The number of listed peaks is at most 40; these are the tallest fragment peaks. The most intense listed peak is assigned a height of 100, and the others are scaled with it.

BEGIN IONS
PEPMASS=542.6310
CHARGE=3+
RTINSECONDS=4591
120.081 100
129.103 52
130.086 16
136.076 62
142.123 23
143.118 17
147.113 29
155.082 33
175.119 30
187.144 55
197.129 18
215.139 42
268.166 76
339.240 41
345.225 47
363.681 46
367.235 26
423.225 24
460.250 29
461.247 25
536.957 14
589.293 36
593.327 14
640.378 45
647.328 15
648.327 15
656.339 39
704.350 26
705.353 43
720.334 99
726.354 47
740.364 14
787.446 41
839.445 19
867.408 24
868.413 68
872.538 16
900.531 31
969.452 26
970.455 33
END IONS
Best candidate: RVPSTVFIHEN(+0.98)GIR
Confidence: 0.99
Formula: C72H116N22O21
Error: +1.6 ppm
Cleavages seen: 7 of 13
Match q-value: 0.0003
Species: Saccharomyces cerevisiae
Neutral mass: 1624.871 Da
Stretches of unproven order: R1-V6, G12-I13
Assigned peaks:
175.119  y1
345.225  y3
460.250  y4
589.293  y5
726.354  y6
363.681  y6++
839.445  y7
640.378  b6
787.446  b7
900.531  b8
872.538  a8
536.957  precursor-NH3+++
120.081  imm(F)

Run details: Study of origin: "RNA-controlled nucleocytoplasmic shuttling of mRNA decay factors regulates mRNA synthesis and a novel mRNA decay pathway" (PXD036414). Source organism: Saccharomyces cerevisiae. Sample conditions: treatment: anti-FLAG pull-down (bait Xrn1-FLAG); extract: SDS-PAGE in-gel tryptic digest. Proteins were subjected to digestion with trypsin. For these measurements the instrument was Q Exactive and fragmentation was done by HCD.